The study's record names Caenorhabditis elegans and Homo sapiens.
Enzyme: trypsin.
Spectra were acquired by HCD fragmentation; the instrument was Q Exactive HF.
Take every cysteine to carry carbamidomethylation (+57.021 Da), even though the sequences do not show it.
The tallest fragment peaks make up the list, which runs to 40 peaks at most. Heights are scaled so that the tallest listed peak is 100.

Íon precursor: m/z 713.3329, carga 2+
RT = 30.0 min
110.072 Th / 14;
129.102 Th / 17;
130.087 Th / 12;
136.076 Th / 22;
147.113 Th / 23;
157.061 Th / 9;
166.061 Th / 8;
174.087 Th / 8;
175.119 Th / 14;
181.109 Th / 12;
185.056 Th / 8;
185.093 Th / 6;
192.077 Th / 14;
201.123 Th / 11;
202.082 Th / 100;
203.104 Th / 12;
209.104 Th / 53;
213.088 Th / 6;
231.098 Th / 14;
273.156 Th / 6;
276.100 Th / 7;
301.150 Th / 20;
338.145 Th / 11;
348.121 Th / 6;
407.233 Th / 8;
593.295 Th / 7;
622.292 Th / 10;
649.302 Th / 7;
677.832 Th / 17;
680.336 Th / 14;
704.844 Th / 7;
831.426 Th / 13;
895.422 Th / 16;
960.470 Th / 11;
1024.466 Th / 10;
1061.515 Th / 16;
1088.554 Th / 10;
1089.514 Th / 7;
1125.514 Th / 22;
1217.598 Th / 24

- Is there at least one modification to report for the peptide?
  Affirmative: oxidation on M11.

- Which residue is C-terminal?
  Lysine, i.e. K.

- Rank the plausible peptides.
  SNVTESQSGEM(ox)LK
Confidence: 99%

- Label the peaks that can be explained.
  y1 at 147.113 | y3 at 407.233 | y5 at 593.295 | y6 at 680.336 | y8 at 895.422 | y9 at 1024.466 | y10 at 1125.514 | b2 at 202.082 | b3 at 301.150 | y1-18 at 129.102 | y1-17 at 130.087 | y8-64 at 831.426 | y9-64 at 960.470 | y10-64 at 1061.515 | b2-17 at 185.056 | a2 at 174.087 | a3 at 273.156 | int(VT) at 201.123 | int(TE-28) at 203.104 | int(TE-18) at 213.088 | int(TE) at 231.098

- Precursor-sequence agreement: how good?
  By calculation the m/z is 713.3299, which means an error of +4.2 ppm.

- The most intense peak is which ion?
  mz=202.082; ion=b2; description=the first 2 residues (SN), charge 1+

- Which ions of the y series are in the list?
  y1, y3, y5, y6, y8, y9 and y10.

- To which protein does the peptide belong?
  Importin N-terminal domain-containing protein (imb-1, Q9BIB8, Caenorhabditis elegans), residues 141 to 153.